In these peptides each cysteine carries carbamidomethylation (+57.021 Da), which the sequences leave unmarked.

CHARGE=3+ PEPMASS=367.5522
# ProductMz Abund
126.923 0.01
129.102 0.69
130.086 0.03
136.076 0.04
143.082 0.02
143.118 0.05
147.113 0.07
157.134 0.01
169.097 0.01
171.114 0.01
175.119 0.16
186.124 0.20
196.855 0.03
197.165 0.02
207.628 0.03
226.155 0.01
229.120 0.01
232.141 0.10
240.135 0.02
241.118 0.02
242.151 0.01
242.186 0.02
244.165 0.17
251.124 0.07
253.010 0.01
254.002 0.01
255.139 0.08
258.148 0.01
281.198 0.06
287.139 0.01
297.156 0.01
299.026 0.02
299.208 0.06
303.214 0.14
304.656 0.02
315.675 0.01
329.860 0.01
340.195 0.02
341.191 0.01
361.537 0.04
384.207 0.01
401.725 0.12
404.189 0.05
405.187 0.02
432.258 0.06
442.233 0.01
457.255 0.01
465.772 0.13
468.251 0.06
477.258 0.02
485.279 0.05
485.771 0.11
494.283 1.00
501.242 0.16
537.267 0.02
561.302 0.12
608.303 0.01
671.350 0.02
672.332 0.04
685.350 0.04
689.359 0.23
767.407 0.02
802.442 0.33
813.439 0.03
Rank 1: IGKLQEEKR
ID confidence: 0.99
Other candidates: n/a
Mods: none
Explained intensity: 59%
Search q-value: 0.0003
Species: Stylophora pistillata
Precursor neutral mass: 1099.635 Da
Peak assignments: 494.283 = y8²⁺; 802.442 = y6; 689.359 = y5; 186.124 = GK internal; 175.119 = y1; 303.214 = y2; 465.772 = y7²⁺; 401.725 = y6²⁺; 561.302 = y4; 485.771 = y8-NH3²⁺; 299.208 = b3; 432.258 = y3; 281.198 = b3-H2O; 143.118 = a2; 485.279 = y8-H2O²⁺; 672.332 = y5-NH3; 207.628 = y3-H2O²⁺; 242.186 = KL internal; 671.350 = y5-H2O; 242.151 = LQ internal; 329.860 = y8³⁺; 457.255 = y7-NH3²⁺; 171.114 = b2

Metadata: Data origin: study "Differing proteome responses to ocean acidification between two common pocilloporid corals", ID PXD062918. Sample species: Stylophora pistillata. The sample: material: whole body tissue; treatment: seawater pCO2 ~940 ppm; time: 62 days; medium: seawater at 28 C; method: Q Exactive HF, label-free. The protease used was trypsin. Tandem mass spectra were obtained by HCD.